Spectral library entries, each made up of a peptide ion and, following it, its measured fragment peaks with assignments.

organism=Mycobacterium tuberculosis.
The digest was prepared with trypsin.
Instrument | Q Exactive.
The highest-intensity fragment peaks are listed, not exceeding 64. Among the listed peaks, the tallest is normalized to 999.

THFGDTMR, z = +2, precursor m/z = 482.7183
110.072 451 imm. H
112.743 137
120.082 538 imm. F
129.103 363
147.113 215
156.090 159
167.093 334
175.118 423 y1
195.089 450
214.586 999
219.147 321
222.088 203
239.115 626 b2
297.634 170
311.136 209
407.202 390 y3
548.279 305
579.247 343 y5
720.332 394
726.328 910 y6
How sure: 99%

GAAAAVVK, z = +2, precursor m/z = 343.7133
101.072 398 a2
102.340 97
110.072 362
115.087 296
116.071 130
124.546 97
129.066 238 b2
129.102 319 y1-H2O
130.086 111 y1-NH3
143.081 283
143.118 174
147.113 248 y1
157.134 245
158.092 250
169.133 106
175.118 999
190.870 97
197.129 129
213.358 400
213.384 599
214.119 144 int AAA
240.231 104
246.183 180 y2
254.160 265
285.189 152
298.148 114
312.176 181
313.185 177
367.243 178
384.268 147
411.246 130
416.288 180 y4
487.327 155 y5
546.286 240
558.367 172 y6
How sure: 99%

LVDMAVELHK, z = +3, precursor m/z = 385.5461
102.055 64 imm. E
104.053 99 imm. M
110.071 214 imm. H
112.087 61
115.087 147
120.081 999
129.102 151 y1-H2O
130.088 64 y1-NH3
133.085 89
136.075 76
141.090 171
143.118 162
147.113 120 y1
157.087 77
158.092 93
169.096 87
169.133 80
171.076 200
171.113 72
173.093 63
173.127 125
174.004 58
175.118 693
175.135 58
177.100 54
183.149 60
185.166 342 a2
187.107 54
197.129 138
210.025 69
213.160 110 b2
215.139 78
219.081 251
225.045 105
247.074 145
251.150 90
255.146 61
266.161 94 y2-H2O
272.172 121
274.121 59
283.175 232
284.172 200 y2
288.206 105
300.136 56
304.162 65
318.109 76
328.186 70 b3
338.180 340
380.193 59
397.252 55 y3
403.227 112
451.233 313
453.207 86
502.296 68
513.315 85
526.304 141 y4
550.297 66
559.331 80
567.312 73
598.293 94
599.347 95
623.308 182
625.368 93 y5
696.410 181 y6
How sure: 99%